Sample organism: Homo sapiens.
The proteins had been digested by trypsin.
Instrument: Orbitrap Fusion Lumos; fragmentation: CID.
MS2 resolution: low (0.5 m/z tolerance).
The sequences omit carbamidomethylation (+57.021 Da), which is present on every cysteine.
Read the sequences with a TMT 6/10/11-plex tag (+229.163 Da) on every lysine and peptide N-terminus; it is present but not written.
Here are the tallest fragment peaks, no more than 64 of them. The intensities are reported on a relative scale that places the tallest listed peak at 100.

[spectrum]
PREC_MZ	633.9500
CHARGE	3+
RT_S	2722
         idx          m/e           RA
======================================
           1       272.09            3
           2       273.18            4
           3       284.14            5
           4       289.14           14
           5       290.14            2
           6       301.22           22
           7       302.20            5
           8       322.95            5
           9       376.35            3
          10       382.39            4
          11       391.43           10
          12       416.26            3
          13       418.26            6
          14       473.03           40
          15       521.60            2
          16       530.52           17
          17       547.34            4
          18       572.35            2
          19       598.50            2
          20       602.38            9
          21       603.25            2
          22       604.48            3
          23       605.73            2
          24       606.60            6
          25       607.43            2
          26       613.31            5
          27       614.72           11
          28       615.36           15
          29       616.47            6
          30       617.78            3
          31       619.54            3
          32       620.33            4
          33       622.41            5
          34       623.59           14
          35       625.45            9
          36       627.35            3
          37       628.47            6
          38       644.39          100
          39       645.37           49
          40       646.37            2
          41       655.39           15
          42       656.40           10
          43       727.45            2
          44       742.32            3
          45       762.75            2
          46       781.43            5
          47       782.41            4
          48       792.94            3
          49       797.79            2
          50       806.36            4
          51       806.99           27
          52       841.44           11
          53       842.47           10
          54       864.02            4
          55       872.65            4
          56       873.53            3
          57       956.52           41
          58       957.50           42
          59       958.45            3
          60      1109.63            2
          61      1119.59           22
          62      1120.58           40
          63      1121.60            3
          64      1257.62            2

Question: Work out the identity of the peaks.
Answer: y2 +NR = 289.14 | y3 +E = 418.26 | y4 +E = 547.34 | y5 +P = 644.39 | y6 +H = 781.43 | y6^2+ = 391.43 | y7^2+ +Y = 473.03 | y8^2+ +D = 530.52 | y10^2+ +AD = 623.59 | b3 +FYD = 655.39 | b5 +AD = 841.44 | b6 +D = 956.52 | b7 +Y = 1119.59 | b11^2+ = 806.36 | y10-17^2+ or y10-18^2+ = 614.72 | y5 iso1 = 645.37 | y6 iso1 = 782.41

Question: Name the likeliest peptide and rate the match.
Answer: FYDADDYHPEENR (confidence 99%)

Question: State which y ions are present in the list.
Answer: y2, y3, y4, y5, y6, y7, y8 and y10.

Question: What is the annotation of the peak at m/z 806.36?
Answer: The annotation at m/z 806.36 is b11^2+, which stands for the first 11 residues (FYDADDYHPEE), charge 2+.